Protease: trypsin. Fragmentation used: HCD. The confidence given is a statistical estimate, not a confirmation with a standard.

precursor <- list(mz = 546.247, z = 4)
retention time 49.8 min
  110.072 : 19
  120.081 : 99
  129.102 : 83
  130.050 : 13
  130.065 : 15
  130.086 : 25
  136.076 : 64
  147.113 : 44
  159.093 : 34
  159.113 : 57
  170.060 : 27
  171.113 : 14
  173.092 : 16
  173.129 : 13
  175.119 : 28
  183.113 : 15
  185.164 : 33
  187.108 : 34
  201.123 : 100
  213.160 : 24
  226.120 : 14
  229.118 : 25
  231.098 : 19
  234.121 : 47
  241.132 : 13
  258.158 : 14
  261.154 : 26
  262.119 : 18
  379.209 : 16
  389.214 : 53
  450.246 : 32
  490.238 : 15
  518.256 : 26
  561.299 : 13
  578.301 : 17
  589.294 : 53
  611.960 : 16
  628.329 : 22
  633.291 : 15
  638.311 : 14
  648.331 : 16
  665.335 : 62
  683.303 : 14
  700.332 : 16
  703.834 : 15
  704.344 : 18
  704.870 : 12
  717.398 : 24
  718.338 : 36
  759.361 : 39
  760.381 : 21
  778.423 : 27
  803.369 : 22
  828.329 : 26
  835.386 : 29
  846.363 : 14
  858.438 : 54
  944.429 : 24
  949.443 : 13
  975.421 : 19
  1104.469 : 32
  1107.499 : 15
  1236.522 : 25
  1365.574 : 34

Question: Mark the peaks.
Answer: 147.113 (y1) | 261.154 (y2) | 389.214 (y4) | 518.256 (y5) | 589.294 (y6) | 718.338 (y7) | 262.119 (b2) | 944.429 (b7) | 1107.499 (b8) | 1236.522 (b9) | 1365.574 (b10) | 129.102 (y1-H2O) | 130.086 (y1-NH3) | 700.332 (y7-H2O) | 648.331 (b5-H2O) | 234.121 (a2) | 120.081 (immonium F) | 136.076 (immonium Y)

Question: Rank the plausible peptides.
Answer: NFFTRYDYEEVEAEGANK
Est. probability: 99%
Lower-ranked matches: none in contention

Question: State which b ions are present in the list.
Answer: b2, b7, b8, b9 and b10.

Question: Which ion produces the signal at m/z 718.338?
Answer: m/z: 718.338 | Ion: y7 | Description: the last 7 residues (EAEGANK), charge 1+

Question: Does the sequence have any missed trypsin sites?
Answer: 1 missed: after R5.